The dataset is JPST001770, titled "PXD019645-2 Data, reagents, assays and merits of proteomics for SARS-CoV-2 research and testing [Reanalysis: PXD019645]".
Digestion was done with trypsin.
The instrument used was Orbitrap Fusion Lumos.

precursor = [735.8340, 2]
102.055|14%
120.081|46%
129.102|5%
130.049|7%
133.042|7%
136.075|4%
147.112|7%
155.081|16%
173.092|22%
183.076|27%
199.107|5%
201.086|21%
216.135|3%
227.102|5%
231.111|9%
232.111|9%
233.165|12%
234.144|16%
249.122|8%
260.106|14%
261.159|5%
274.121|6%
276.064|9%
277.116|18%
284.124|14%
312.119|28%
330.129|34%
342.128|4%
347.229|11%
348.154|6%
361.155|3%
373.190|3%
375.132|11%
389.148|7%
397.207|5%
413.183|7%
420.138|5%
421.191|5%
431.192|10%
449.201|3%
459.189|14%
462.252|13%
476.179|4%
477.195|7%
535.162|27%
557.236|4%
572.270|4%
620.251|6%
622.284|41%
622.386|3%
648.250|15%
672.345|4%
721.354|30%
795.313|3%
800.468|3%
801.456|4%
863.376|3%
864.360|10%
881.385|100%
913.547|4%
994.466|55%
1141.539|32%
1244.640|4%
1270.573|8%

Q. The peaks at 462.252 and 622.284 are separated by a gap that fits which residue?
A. Taking the difference yields 160.032, in agreement with cysteine (C) with carbamidomethylation, residue mass 160.031.

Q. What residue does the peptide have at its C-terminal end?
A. K, lysine.

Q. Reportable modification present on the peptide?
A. Affirmative: carbamidomethylation on C6 and carbamidomethylation on C8.

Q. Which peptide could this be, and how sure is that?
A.
  EAEFIC[Carbamidomethyl]VC[Carbamidomethyl]DISK | confident

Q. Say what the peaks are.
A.
102.055,a(1)
120.081,immonium F
129.102,y(1)-H2O
133.042,immonium C(cam)
147.112,y(1)
173.092,a(2)
183.076,b(2)-H2O
201.086,b(2)
216.135,y(2)-H2O
232.111,internal C[Carbamidomethyl]V-CO
233.165,internal FI-CO
234.144,y(2)
249.122,internal EF-CO
260.106,internal C[Carbamidomethyl]V
261.159,internal FI
274.121,internal IC[Carbamidomethyl]
276.064,internal C[Carbamidomethyl]D
277.116,internal EF
312.119,b(3)-H2O
330.129,b(3)
347.229,y(3)
348.154,internal AEF
373.190,internal IC[Carbamidomethyl]V
375.132,internal VC[Carbamidomethyl]D
389.148,internal C[Carbamidomethyl]DI
420.138,internal C[Carbamidomethyl]VC[Carbamidomethyl]
421.191,internal FIC[Carbamidomethyl]
449.201,a(4)
459.189,b(4)-H2O
462.252,y(4)
476.179,internal C[Carbamidomethyl]DIS
477.195,b(4)
535.162,internal C[Carbamidomethyl]VC[Carbamidomethyl]D
572.270,b(5)-H2O
622.284,y(5)
721.354,y(6)
863.376,y(7)-H2O
864.360,y(7)-NH3
881.385,y(7)
994.466,y(8)
1141.539,y(9)
1270.573,y(10)